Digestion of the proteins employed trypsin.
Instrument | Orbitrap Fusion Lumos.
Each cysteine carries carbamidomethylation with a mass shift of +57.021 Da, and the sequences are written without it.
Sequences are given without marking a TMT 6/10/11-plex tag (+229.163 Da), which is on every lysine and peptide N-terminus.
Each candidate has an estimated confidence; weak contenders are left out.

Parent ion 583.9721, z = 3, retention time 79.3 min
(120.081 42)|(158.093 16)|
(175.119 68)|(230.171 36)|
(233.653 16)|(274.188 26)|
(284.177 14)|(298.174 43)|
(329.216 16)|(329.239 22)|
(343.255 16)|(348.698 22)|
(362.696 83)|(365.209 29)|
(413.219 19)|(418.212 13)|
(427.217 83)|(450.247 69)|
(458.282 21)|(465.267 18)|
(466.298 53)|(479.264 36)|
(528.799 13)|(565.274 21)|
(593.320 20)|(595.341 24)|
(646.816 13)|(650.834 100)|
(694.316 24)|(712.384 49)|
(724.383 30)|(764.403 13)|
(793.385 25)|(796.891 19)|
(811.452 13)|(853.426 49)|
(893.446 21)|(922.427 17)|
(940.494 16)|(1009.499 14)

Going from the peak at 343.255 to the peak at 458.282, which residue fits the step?
Observed 115.027, residue mass 115.027, matched to aspartate (D).

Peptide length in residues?
12 residues.

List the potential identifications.
LDRDVEVEDFQR, probability 0.99

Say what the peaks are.
- 175.119: y1
- 450.247: y3
- 565.274: y4
- 694.316: y5
- 793.385: y6
- 922.427: y7
- 646.816: y10^2
- 343.255: b1
- 458.282: b2
- 365.209: b4^2
- 479.264: b6^2
- 528.799: b7^2
- 593.320: b8^2
- 650.834: b9^2
- 158.093: y1-17
- 712.384: b4-17
- 811.452: b5-17
- 940.494: b6-17
- 120.081: imm F
- 230.171: cleaved tag

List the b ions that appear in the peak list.
b1, b2, b4, b6, b7, b8 and b9.

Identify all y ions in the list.
y1, y3, y4, y5, y6, y7 and y10.

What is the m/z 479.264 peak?
m/z 479.264 is labelled b6^2, which refers to the first 6 residues (LDRDVE), charge 2+.

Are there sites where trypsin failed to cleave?
Missed cleavages: 1; C-terminal to R3.